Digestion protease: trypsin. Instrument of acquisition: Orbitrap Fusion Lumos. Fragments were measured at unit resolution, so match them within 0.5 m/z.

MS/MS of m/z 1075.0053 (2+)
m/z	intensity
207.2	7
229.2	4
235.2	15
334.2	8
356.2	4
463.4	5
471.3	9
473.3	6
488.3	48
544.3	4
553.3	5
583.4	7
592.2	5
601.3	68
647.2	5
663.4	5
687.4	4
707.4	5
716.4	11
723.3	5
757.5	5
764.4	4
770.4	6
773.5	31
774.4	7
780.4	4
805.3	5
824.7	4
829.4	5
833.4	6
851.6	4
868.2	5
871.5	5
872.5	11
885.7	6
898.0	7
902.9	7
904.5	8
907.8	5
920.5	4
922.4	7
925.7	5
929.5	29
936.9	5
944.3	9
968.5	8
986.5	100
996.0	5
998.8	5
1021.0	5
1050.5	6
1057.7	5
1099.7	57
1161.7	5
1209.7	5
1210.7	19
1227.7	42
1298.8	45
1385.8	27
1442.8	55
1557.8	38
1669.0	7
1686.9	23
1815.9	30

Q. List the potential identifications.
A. AYVEEDGSAQLGGVGDLPSER
Est. probability: 99%
Other contenders: none close

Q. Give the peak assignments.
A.
mz,ion
488.3,y4
601.3,y5
716.4,y6
773.5,y7
872.5,y8
929.5,y9
986.5,y10
1099.7,y11
1227.7,y12
1298.8,y13
1385.8,y14
1442.8,y15
1557.8,y16
1686.9,y17
1815.9,y18
235.2,b2
334.2,b3
463.4,b4
592.2,b5
707.4,b6
764.4,b7
851.6,b8
922.4,b9
1050.5,b10
471.3,y4-NH3
583.4,y5-H2O
968.5,y10-H2O
1209.7,y12-H2O
1210.7,y12-NH3
833.4,b8-H2O
904.5,b9-H2O
207.2,a2
774.4,y7 13C

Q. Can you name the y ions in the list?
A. y4, y5, y6, y7, y8, y9, y10, y11, y12, y13, y14, y15, y16, y17 and y18.

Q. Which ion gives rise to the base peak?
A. m/z 986.5 is due to y10, that is, the last 10 residues (GGVGDLPSER), charge 1+.